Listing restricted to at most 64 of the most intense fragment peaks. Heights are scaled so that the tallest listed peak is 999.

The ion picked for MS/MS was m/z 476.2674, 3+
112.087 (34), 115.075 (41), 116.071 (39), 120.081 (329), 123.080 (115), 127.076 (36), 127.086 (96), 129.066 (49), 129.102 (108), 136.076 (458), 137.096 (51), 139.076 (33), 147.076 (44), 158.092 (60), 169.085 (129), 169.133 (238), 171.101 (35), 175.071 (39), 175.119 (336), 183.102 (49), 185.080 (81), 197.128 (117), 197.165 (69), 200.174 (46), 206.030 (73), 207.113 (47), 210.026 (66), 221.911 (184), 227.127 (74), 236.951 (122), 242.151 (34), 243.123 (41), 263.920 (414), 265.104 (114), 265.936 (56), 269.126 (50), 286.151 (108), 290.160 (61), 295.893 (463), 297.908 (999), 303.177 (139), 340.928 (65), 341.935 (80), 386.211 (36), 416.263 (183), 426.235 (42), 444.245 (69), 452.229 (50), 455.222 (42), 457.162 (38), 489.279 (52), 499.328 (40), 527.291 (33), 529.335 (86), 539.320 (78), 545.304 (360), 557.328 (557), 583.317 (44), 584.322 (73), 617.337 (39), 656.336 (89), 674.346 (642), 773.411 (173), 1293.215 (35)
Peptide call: KVDTLPVEEIQR [almost certain, 99%]
Mods: none; Elemental formula: C62H107N17O21; Precursor error: -1.7 ppm; Share of listed intensity explained: 35%; Backbone bonds with an ion: 8 of 11; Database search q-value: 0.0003
Fragment matches: 112.087 is Imm-R-NH3, 158.092 is y1-NH3, 175.119 is y1, 200.174 is a2, 286.151 is y2-NH3, 303.177 is y2, 416.263 is y3, 426.235 is b4-H2O, 444.245 is b4, 527.291 is y4-H2O, 529.335 is a5, 539.320 is b5-H2O, 545.304 is y4, 557.328 is b5, 656.336 is y5-H2O, 674.346 is y5, 773.411 is y6

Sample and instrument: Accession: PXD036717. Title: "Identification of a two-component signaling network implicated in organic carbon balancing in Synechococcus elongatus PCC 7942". Material from Synechococcus elongatus PCC 7942 = FACHB-805 was analysed. Sample details: strain: PCC 7942; material: cells; genotype: sucrose export strain (CscB-SPS); extract: streptavidin-enriched biotinylated proteins; comparison: RpaA-APEX2 bait versus parent strain without fusion. Proteins were digested with trypsin. MS used: Q Exactive. Fragments with a clear isotope pattern were recalculated as singly charged ions.